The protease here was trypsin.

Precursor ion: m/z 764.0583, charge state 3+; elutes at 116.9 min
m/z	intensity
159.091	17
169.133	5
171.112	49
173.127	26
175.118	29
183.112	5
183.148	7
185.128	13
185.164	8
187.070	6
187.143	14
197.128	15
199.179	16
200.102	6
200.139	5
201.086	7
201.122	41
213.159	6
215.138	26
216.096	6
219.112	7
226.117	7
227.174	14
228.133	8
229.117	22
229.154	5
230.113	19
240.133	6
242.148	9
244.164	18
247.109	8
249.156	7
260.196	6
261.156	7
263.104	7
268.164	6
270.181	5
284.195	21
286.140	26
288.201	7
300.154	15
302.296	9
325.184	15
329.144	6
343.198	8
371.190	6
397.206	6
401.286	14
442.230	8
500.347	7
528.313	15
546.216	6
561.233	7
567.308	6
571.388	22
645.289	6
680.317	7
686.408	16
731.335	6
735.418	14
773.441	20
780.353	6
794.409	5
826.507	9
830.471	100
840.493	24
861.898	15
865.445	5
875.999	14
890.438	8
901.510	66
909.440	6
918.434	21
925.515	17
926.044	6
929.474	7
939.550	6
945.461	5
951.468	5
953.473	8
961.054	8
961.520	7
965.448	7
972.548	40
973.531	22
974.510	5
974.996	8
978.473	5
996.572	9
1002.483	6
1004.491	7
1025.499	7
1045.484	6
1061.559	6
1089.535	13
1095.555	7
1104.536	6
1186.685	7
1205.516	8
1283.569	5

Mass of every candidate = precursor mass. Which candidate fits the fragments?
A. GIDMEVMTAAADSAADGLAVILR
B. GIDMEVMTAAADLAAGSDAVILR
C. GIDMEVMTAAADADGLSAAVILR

B

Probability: 0.90
Peak assignments:
175.118,y1
288.201,y2
401.286,y3
500.347,y4
571.388,y5
686.408,y6
773.441,y7
830.471,y8
901.510,y9
972.548,y10
171.112,b2
286.140,b3
546.216,b5
645.289,b6
1205.516,b12
200.102,int(AAG)
216.096,int(AGS)
284.195,int(AVI)
329.144,int(AAAD)
Likely also present: GIEAAVAAAVEELKVIAQPVANK [z=3] - y2 261.156, b3 300.154, b4 371.190, b5 442.230, y5 528.313, y8 840.493